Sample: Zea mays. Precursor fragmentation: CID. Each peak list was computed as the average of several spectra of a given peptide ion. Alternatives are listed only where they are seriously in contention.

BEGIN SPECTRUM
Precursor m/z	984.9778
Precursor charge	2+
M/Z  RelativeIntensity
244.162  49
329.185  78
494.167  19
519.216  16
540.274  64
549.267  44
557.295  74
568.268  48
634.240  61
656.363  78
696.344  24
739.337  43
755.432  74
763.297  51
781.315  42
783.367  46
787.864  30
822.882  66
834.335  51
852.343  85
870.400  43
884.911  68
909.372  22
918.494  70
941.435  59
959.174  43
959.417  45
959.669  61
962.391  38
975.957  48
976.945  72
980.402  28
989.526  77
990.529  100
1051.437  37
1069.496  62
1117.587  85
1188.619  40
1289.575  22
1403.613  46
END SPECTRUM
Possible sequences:
* SIGTC[Carbamidomethyl]DFAGAAYVVNQAPK, 0.99
Formula: C86H133N23O28S; Calculated mass: 1967.9411 Da; Backbone bonds with an ion: 12 of 18; Residues whose order the peaks leave open: S1-I2, G3-C5, N15-A17, P18-K19
Fragment matches:
mz,ion
244.162,y2 +PK
557.295,y5 +NQA
656.363,y6 +V
755.432,y7 +V
918.494,y8 +Y
989.526,y9 +A
1117.587,y11 +GA
1188.619,y12 +A
884.911,y17^2+
519.216,b5
634.240,b6 +D
781.315,b7 +F
852.343,b8 +A
909.372,b9 +G
980.402,b10 +A
1051.437,b11 +A
540.274,y5-NH3
763.297,b7-H2O
834.335,b8-H2O
962.391,b10-H2O
975.957,precursor-H2O^2+
494.167,int. C[Carbamidomethyl]DFA